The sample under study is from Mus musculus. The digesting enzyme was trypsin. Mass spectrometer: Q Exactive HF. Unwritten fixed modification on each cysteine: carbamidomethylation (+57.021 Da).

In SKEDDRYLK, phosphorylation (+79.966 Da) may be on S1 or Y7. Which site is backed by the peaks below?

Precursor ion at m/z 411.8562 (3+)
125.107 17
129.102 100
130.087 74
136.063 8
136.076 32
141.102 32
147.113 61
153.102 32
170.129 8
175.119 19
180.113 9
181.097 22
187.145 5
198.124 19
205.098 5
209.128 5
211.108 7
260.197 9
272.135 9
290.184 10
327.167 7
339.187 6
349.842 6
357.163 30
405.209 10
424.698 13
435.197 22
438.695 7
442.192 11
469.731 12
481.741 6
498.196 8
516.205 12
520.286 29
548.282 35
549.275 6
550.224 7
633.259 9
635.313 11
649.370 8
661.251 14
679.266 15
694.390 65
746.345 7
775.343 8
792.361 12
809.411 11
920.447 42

Take y7^2 at 469.731, y5 at 694.390 and y6 at 809.411: this evidence fits S1 and not Y7. The location is S1: S(ph)KEDDRYLK.

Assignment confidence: almost certain, 99%
Peak labels: 129.102: y1-H2O, 130.087: y1-NH3, 136.076: immonium Y, 147.113: y1, 198.124: b2-H3PO4, 260.197: y2, 272.135: int(DR), 290.184: y4^2, 327.167: b3-H3PO4, 339.187: y5-NH3^2, 357.163: b6-H3PO4^2, 405.209: y6^2, 435.197: int(DRY), 438.695: b7-H3PO4^2, 442.192: b4-H3PO4, 469.731: y7^2, 516.205: int(EDDR), 548.282: int(DRYL), 550.224: int(DDRY), 694.390: y5, 809.411: y6, 920.447: y7-H2O